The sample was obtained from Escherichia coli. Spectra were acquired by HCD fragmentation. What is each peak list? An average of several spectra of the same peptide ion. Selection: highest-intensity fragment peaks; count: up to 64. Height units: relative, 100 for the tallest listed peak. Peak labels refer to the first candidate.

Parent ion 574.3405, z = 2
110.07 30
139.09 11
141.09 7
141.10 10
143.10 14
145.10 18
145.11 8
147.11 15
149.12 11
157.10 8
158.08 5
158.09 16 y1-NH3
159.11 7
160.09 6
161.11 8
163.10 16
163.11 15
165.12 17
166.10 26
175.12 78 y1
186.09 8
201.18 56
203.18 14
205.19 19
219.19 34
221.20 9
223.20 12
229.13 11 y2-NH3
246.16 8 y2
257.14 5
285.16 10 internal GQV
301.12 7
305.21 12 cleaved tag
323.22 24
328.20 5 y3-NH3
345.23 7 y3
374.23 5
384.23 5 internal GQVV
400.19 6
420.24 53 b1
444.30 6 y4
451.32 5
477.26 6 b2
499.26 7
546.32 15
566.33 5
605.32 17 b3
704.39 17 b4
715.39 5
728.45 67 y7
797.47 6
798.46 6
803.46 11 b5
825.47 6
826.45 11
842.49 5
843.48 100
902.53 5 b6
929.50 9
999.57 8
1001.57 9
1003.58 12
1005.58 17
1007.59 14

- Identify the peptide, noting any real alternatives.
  {"(itraq8)-N(deam)GQVVVAR": "high, 99%"}

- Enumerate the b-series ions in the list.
  b1, b2, b3, b4, b5 and b6.